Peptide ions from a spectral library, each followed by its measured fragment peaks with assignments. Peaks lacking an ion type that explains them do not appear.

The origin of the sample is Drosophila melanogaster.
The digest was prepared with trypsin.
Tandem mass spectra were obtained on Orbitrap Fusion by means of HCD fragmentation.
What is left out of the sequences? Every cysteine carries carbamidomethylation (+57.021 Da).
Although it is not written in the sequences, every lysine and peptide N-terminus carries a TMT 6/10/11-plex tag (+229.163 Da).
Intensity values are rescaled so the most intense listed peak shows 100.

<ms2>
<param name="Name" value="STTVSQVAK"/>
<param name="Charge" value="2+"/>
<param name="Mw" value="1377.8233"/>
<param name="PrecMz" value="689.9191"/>
<mass>216.098 230.170 289.207 315.166 317.202 376.275 390.254 400.239 418.249 447.312 491.302 501.286 519.297 546.380 590.370 600.355 618.365 657.413 674.439 677.401 680.912 687.386 705.397 743.460 761.471 805.461 815.445 833.455 860.539 904.529 932.524 961.586 1003.561 1062.638</mass>
<rel_int>5.0 100.0 13.7 4.1 28.8 43.6 10.2 3.6 22.8 49.7 12.0 11.4 48.6 30.5 15.3 7.9 37.4 5.4 16.6 3.4 15.9 7.1 28.0 2.4 57.7 15.7 18.8 52.2 16.7 8.4 36.8 16.6 21.0 13.5</rel_int>
<annotation>"int(SQ)" "whole tag" "a1" "int(VSQ)" "b1" "y1" "a2" "b2-H2O" "b2" "y2" "a3" "b3-H2O" "b3" "y3" "a4" "b4-H2O" "b4" "y4-NH3" "y4" "a5" "parent-H2O++" "b5-H2O" "b5" "y5-H2O" "y5" "a6" "b6-H2O" "b6" "y6" "a7" "b7" "y7" "b8" "y8"</annotation>
</ms2>
ID confidence: almost certain, 99%

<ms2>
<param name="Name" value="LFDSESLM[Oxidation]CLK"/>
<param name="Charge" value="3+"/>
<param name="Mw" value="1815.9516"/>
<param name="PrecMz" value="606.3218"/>
<mass>120.081 133.043 230.170 343.255 376.275 489.359 649.391 692.380 732.427 793.431 821.427 890.446 908.457</mass>
<rel_int>30.0 14.4 69.3 16.5 100.0 54.5 60.3 36.8 29.7 20.9 44.3 48.3 40.2</rel_int>
<annotation>"imm. F" "imm. C(cam)" "whole tag" "b1" "y1" "y2" "y3" "b4" "y4-CH4SO" "a5" "b5" "b6-H2O" "b6"</annotation>
</ms2>
ID confidence: almost certain, 99%